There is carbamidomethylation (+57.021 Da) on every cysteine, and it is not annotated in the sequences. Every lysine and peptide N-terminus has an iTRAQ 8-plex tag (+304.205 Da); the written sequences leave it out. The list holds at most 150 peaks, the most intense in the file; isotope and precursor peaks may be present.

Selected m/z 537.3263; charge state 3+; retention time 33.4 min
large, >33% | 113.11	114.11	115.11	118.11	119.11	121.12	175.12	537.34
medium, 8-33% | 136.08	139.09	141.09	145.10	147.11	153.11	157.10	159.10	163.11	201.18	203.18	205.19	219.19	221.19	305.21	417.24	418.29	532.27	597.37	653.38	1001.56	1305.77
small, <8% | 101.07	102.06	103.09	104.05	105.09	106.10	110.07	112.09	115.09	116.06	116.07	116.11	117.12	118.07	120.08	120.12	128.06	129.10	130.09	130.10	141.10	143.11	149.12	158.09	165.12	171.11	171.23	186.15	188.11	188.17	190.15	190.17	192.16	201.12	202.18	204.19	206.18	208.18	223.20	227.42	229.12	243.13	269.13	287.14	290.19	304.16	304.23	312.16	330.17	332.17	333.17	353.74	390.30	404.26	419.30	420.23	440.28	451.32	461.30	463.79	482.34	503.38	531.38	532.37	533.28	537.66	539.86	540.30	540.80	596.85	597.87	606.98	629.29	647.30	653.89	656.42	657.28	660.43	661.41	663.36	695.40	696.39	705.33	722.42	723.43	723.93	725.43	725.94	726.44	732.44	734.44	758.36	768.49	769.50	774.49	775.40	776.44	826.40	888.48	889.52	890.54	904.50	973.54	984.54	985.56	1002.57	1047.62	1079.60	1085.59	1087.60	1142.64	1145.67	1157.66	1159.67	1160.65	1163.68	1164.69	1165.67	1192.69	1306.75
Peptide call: LIKDDIER (90%) or IIKDDLER (10%)
The sequence fits with Ile and with Leu.
Modifications: only the fixed ones | Precursor mass error: -5.6 ppm | Explained intensity: 58%
Peak assignments under the best match: 175.12 -> y1; 304.16 -> y2; 417.24 -> y3; 532.27 -> y4; 647.30 -> y5; 1079.60 -> y6; 540.30 -> y6++; 1192.69 -> y7; 596.85 -> y7++; 418.29 -> b1; 531.38 -> b2; 482.34 -> b3++; 539.86 -> b4++; 597.37 -> b5++; 158.09 -> y1-NH3; 287.14 -> y2-NH3; 629.29 -> y5-H2O; 390.30 -> a1; 503.38 -> a2; 663.36 -> internal KDD; 776.44 -> internal IKDD; 102.06 -> immonium E; 112.09 -> immonium R-NH3; 113.11 -> tag reporter; 114.11 -> tag reporter; 115.11 -> tag reporter; 116.11 -> tag reporter; 117.12 -> tag reporter; 118.11 -> tag reporter; 119.11 -> tag reporter; 120.12 -> tag reporter; 121.12 -> tag reporter; 419.30 -> b1 isotope; 533.28 -> y4 isotope; 597.87 -> b5++ isotope

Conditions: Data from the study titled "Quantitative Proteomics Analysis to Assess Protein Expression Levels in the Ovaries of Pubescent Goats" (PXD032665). Sample: Capra hircus. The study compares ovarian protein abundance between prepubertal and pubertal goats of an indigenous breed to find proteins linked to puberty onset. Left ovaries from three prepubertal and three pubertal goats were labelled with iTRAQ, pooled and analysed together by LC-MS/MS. Recorded for this sample: strain: Anhui white goat; material: ovary; itraq mix: prepubertal and pubertal ovaries. The protease used was trypsin. MS instrument: Q Exactive HF.